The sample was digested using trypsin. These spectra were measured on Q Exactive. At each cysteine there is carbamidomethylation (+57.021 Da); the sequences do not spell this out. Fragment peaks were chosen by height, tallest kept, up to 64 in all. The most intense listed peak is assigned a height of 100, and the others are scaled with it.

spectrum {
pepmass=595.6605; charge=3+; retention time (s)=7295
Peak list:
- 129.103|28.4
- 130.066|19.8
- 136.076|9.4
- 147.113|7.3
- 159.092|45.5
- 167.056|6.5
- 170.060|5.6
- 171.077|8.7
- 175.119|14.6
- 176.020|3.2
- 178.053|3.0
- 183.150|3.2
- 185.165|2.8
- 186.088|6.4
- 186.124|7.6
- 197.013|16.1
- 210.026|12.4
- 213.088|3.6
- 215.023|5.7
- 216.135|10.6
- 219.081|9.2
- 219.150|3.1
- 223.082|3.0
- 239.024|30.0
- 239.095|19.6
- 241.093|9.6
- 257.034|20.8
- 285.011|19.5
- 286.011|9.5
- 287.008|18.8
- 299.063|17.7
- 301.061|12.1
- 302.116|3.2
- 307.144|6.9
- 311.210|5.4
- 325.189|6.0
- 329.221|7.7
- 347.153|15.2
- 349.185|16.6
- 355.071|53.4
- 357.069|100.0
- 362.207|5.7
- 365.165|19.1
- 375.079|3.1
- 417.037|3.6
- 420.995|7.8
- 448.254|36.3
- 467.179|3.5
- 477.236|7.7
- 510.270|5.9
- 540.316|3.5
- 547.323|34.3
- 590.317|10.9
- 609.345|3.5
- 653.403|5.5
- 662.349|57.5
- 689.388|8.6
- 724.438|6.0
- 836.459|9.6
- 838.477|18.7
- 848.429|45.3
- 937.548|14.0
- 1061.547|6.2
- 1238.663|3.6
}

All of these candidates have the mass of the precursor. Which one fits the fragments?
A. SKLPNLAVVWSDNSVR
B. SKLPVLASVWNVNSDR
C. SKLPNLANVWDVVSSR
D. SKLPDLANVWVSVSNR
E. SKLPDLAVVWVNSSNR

Answer: C

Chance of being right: 99%
Peak identities: 175.12 (y(1) +R), 349.19 (y(3) +SS), 448.25 (y(4) +V), 547.32 (y(5) +V), 662.35 (y(6) +D), 848.43 (y(7) +W), 1061.55 (y(9) +NV), 216.14 (b(2) +SK), 329.22 (b(3) +L), 540.32 (b(5) +PN), 653.40 (b(6) +L), 724.44 (b(7) +A), 838.48 (b(8) +N), 937.55 (b(9) +V), 1238.66 (b(11) +WD), 311.21 (b(3)-H2O), 325.19 (internal-LPN), 510.27 (internal-PNLAN), 159.09 (immonium W)